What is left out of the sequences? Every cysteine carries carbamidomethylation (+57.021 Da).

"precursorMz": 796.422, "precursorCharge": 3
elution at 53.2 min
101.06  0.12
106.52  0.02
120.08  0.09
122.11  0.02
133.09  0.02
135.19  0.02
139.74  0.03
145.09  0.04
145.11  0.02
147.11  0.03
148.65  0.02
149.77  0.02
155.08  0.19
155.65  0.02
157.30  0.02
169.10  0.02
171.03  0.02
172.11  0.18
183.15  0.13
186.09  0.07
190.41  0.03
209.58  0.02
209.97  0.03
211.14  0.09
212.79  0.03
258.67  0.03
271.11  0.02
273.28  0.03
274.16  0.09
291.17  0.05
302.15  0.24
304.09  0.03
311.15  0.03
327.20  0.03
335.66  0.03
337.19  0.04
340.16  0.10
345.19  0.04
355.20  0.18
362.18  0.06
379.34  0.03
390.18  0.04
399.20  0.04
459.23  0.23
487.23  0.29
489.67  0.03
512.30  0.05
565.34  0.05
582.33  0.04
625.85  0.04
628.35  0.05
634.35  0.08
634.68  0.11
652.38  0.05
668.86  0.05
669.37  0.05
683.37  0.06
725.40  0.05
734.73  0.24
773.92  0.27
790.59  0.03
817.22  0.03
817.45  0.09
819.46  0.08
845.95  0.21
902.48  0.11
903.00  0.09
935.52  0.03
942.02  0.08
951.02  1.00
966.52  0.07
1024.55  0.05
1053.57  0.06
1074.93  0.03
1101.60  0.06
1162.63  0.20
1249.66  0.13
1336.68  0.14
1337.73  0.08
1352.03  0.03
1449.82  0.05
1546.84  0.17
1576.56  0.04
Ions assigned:
ion	m/z
imm. F	120.08
y1	147.11
PG internal	155.08
AP internal	169.10
PL-28 internal	183.15
b3	186.09
PL internal	211.14
y3	291.17
PGF internal	302.15
b5	340.16
PLGS internal	355.20
PGFP internal	399.20
a6	459.23
b6	487.23
PLGSPL internal	565.34
y13^2	668.86
y13^2+i	669.37
y14^2	725.40
y22^3	734.73
y15^2	773.92
y16^2	817.45
y8	819.46
y17^2	845.95
y18^2	902.48
y19-18^2	942.02
y19^2	951.02
y9	966.52
y20^2	1024.55
y22^2	1101.60
y11	1162.63
y12	1249.66
y13	1336.68
y15	1546.84
Proposed peptide: GGAPGFPLGSPLSSPVFPRAGFGSK
Assignment confidence: near certain, 99%
Chemical formula: C111H167N29O30 | Matched intensity: 69% | Backbone bonds with an ion: 15 of 24 | Protein match: Desmin (DES, P17661) | Location: 19-43 | Observed mass: 2386.244 Da

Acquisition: The biological material was derived from Homo sapiens. Ion dissociation was performed by HCD.